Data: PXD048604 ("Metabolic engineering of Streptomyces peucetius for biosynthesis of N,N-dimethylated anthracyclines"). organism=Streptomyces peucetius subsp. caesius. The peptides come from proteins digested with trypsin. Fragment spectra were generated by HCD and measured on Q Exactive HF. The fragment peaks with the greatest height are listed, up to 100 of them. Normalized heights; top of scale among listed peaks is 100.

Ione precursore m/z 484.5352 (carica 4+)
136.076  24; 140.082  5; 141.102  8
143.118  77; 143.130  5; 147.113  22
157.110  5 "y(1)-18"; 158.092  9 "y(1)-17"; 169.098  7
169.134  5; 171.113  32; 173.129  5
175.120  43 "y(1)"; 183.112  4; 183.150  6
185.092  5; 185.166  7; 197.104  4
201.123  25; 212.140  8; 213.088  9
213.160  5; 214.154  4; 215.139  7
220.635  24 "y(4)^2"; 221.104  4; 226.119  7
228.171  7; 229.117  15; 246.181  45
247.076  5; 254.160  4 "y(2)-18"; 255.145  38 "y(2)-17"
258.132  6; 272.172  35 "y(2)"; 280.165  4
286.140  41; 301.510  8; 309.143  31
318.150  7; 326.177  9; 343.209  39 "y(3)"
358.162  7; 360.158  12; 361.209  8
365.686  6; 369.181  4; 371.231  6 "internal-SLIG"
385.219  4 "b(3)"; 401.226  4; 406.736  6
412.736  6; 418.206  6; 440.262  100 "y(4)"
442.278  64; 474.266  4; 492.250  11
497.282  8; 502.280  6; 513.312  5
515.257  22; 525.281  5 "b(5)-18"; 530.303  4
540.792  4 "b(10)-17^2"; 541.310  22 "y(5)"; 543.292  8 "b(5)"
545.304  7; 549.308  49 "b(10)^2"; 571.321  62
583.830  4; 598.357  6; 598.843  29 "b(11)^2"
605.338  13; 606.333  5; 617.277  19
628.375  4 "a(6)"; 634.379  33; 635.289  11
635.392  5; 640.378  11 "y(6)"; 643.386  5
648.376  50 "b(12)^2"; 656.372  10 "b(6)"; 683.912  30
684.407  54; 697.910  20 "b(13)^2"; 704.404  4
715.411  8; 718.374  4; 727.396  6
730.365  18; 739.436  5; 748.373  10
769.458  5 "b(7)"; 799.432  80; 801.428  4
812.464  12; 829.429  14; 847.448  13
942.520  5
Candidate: RVEASLIGRDVVVTPAPR
Estimated confidence: secure
Modifications: none; Calculated monoisotopic mass: 1934.1061 Da; Precursor error: +2.9 ppm; Intensity explained: 33%; Bonds covered: 12 of 17; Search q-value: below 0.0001; Precursor neutral mass: 1934.112 Da
Likely also present: GRPEFNKLTPLYPQDR [z=4] - y(3) 418.206, y(4) 515.257, b(7) 829.429, b(8) 942.520